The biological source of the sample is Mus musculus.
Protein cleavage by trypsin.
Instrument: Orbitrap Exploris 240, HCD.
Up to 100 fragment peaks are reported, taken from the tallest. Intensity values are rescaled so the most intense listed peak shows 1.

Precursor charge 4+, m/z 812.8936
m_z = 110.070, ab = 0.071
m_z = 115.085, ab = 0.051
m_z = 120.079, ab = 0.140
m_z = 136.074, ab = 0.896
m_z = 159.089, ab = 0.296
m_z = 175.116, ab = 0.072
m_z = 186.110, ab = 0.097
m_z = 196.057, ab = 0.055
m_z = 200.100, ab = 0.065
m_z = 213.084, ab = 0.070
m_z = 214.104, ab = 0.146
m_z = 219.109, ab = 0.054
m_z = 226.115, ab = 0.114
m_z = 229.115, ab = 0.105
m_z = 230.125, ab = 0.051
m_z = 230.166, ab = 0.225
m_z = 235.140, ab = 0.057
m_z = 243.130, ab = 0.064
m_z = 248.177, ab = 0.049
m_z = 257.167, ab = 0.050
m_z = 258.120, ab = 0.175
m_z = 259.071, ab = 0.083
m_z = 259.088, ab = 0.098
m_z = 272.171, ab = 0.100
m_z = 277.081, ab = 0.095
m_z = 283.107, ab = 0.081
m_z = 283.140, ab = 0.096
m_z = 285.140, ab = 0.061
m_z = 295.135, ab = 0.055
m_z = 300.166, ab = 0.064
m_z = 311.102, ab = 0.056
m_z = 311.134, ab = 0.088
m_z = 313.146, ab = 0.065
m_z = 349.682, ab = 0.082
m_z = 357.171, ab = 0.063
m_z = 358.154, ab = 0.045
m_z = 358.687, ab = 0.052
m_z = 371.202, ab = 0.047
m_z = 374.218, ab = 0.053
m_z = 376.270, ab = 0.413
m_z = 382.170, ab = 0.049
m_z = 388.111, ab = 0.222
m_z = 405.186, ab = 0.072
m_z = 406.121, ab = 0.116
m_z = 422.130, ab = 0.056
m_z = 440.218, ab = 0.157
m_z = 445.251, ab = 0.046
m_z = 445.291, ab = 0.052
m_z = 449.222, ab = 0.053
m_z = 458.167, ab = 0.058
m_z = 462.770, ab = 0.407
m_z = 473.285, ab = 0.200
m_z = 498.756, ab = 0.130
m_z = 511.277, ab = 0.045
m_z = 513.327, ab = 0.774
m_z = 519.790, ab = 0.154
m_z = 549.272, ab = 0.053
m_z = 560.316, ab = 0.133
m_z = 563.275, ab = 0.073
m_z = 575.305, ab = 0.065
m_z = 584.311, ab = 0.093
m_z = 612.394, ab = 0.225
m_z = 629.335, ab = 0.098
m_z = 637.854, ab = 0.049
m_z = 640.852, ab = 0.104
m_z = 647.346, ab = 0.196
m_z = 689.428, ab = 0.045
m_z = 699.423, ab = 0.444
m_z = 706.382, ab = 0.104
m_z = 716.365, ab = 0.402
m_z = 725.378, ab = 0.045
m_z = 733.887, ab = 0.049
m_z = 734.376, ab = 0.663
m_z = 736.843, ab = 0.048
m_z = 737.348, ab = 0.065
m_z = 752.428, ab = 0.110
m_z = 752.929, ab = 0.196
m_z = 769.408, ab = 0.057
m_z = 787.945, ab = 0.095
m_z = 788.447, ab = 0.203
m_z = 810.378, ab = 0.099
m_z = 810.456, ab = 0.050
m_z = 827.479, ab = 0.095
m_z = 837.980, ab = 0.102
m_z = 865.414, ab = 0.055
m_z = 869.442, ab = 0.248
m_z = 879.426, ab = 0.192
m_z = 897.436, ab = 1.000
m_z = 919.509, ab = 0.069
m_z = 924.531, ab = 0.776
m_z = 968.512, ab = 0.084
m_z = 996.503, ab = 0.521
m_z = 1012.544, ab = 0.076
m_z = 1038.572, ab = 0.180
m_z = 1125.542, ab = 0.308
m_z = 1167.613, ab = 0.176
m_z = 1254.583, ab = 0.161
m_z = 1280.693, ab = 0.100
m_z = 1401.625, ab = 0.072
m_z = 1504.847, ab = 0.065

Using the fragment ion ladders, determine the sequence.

Since the precursor at m/z 812.8936 has charge 4+, its neutral mass is 3247.545 Da.

The y-ion series, read from the C-terminus, with a start of 19.018 (water plus a proton):
y1 376.270: +357.252 = K(+229.16)
y2 513.327: +137.057 = H
y3 612.394: +99.067 = V
y4 699.423: +87.029 = S
y5 827.479: +128.056 = Q
y6 924.531: +97.052 = P
y7 1038.572: +114.041 = N
y8 1167.613: +129.041 = E
y9 1280.693: +113.080 = L/I
Step from the final y ion to the whole peptide (MH+): 1967.86 = residues left unassigned

The b ladder begins at 1.007 (a proton) and is read from the N-terminus:
b2 374.218: +373.211 = possibly G + S, after taking off the terminal +229.16 (order not shown)
b3 473.285: +99.067 = V
b4 560.316: +87.031 = S
b5 647.346: +87.030 = S
b6 734.376: +87.030 = S
b7 897.436: +163.060 = Y
b8 996.503: +99.067 = V
b9 1125.542: +129.039 = E
b10 1254.583: +129.041 = E
b11 1401.625: +147.042 = M(+15.99)

Joining the ladders at b 1401.625 and y 1280.693: 567.24 = residues left unassigned

Sequence with mass gaps: {373.211}VSSSYVEEM[Oxidation]{567.24}LENPQSVHK[TMT6plex]. L stands for leucine or isoleucine, which have the same mass.

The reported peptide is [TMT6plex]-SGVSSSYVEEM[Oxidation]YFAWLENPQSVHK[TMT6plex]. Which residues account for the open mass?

Gap 373.211 -> [TMT6plex]-SG (373.216)
Gap 567.24 -> YFAW (567.248)
The whole peptide comes to 3247.590 Da, against 3247.545 measured.

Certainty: 99%
Fragment matches:
m/z 110.07: immonium H
m/z 120.08: immonium F
m/z 136.07: immonium Y
m/z 159.09: immonium W
m/z 219.11: FA internal
m/z 226.12: PQ internal
m/z 229.12: VE internal
m/z 230.13: AW-CO internal
m/z 230.17: intact tag
m/z 243.13: LE internal
m/z 257.17: y2^2+
m/z 258.12: AW internal
m/z 259.07: EM[Oxidation]-H2O internal
m/z 259.09: EE internal
m/z 272.17: WL-CO internal
m/z 277.08: EM[Oxidation] internal
m/z 283.11: M[Oxidation]Y-CO internal
m/z 283.14: YF-CO internal
m/z 295.14: PQS-H2O internal
m/z 300.17: WL internal
m/z 311.10: M[Oxidation]Y internal
m/z 311.13: YF internal
m/z 313.15: PQS internal
m/z 357.17: LEN internal
m/z 358.15: VEE internal
m/z 371.20: AWL internal
m/z 374.22: b2
m/z 376.27: y1
m/z 382.17: YFA internal
m/z 388.11: EEM[Oxidation]-H2O internal
m/z 405.19: FAW internal
m/z 406.12: EEM[Oxidation] internal
m/z 445.29: a3
m/z 458.17: M[Oxidation]YF internal
m/z 462.77: y6^2+
m/z 473.29: b3
m/z 511.28: y7-NH3^2+
m/z 513.33: y2
m/z 519.79: y7^2+
m/z 549.27: PQSVH internal
m/z 560.32: b4
m/z 575.31: y8-H2O^2+
m/z 584.31: y8^2+
m/z 612.39: y3
m/z 629.34: b5-H2O
m/z 640.85: y9^2+
m/z 647.35: b5
m/z 699.42: y4
m/z 706.38: a6
m/z 716.37: b6-H2O
m/z 725.38: y10-NH3^2+
m/z 733.89: y10^2+
m/z 734.38: b6
m/z 769.41: y11^2+
m/z 810.46: y5-NH3
m/z 827.48: y5
m/z 869.44: a7
m/z 879.43: b7-H2O
m/z 897.44: b7
m/z 924.53: y6
m/z 968.51: a8
m/z 996.50: b8
m/z 1038.57: y7
m/z 1125.54: b9
m/z 1167.61: y8
m/z 1254.58: b10
m/z 1280.69: y9
m/z 1401.63: b11